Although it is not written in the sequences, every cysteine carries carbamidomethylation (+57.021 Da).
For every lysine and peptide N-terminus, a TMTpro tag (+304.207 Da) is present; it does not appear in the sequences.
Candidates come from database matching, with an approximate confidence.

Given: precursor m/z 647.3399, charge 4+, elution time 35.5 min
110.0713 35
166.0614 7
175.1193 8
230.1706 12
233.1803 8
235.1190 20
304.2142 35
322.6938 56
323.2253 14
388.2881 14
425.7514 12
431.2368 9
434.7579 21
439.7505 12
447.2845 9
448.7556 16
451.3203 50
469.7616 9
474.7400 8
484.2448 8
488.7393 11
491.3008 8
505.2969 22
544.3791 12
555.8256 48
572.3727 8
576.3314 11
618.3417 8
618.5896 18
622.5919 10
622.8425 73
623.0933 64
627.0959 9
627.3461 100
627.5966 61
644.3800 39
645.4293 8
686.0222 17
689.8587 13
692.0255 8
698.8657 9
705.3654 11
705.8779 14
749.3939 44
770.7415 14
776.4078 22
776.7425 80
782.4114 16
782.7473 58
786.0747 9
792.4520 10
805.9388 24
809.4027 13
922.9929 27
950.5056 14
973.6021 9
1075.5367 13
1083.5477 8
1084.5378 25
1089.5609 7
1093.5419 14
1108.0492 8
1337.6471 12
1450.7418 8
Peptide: GRGS[+79.9663]PHLSGAGDTSISDRK
Certainty: high
Modified residues: phosphorylation on S4; Calculated mass: 2585.3208 Da; Mass error: +3.7 ppm; Matched intensity: 42%; Bond coverage: 8 of 18; Protein: Coiled-coil domain-containing protein 9 (CCDC9, Q9Y3X0); Residues: 134-152; Residues whose order the peaks leave open: G1-S4, P5-H6, G9-D12, S14-D17
Marked peaks: 110.07 imm. H, 304.21 y2++, 322.69 b4-H3PO4++, 439.75 b6-H3PO4++, 451.32 y1+, 488.74 b6++, 505.30 y6++, 555.83 y7++, 622.84 precursor-H3PO4++++, 623.09 precursor-H3PO4++++ M+1, 644.38 b4-H3PO4+, 689.86 b12-H3PO4++, 705.88 y11++, 749.39 y12++, 792.45 y4-NH3+, 805.94 y13++, 922.99 y15++, 1089.56 b7+

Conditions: The sample material stems from Homo sapiens. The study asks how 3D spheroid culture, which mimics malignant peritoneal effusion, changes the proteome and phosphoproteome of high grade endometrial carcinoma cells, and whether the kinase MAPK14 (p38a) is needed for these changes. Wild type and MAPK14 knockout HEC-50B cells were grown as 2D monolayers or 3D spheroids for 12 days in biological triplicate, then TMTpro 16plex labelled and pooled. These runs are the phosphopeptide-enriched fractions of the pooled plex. Recorded for this sample: strain: HEC-50B; material: cells; time: 12 days culture; extract: phosphopeptides (Fe-NTA enrichment); mixed conditions: wild type and MAPK14 knockout, 2D monolayer and 3D spheroid; fraction: 2. Enzymatic digestion was performed using trypsin. Instrument: Orbitrap Exploris 480 (fragmentation by HCD).